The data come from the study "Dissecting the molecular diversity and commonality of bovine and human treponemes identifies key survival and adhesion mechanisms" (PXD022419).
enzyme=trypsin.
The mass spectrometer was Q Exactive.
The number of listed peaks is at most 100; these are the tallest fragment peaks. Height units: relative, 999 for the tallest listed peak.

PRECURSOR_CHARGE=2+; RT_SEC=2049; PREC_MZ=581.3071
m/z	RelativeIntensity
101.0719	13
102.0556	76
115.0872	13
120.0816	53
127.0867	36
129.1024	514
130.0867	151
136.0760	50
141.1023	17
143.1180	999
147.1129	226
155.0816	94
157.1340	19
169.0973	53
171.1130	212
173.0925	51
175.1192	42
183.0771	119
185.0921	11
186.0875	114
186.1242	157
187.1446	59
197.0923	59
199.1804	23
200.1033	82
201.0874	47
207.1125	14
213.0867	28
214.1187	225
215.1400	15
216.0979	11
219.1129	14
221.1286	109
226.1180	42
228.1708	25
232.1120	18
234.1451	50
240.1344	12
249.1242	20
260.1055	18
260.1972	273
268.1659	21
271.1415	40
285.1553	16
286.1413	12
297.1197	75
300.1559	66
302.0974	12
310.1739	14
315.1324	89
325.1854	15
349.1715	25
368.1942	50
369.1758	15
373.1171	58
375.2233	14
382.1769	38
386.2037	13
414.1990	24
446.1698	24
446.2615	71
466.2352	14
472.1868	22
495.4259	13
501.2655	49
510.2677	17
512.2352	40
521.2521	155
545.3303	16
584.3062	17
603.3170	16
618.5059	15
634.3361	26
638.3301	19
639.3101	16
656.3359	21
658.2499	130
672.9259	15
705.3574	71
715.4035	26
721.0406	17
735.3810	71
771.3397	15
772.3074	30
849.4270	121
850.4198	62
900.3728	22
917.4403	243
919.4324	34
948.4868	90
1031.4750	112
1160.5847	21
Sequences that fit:
1. VNVNTIGTMGR: 99%
Mods: none
Mass error: +2.1 ppm
Backbone bonds with an ion: 6 of 10
Neutral mass: 1160.600 Da
Peak annotations: 175.1192 = y1, 186.1242 = a2, 197.0923 = b2-NH3, 214.1187 = b2, 368.1942 = y7²⁺, 466.2352 = y9-NH3²⁺, 510.2677 = b5-H2O, 521.2521 = y5, 634.3361 = y6, 735.3810 = y7, 849.4270 = y8, 948.4868 = y9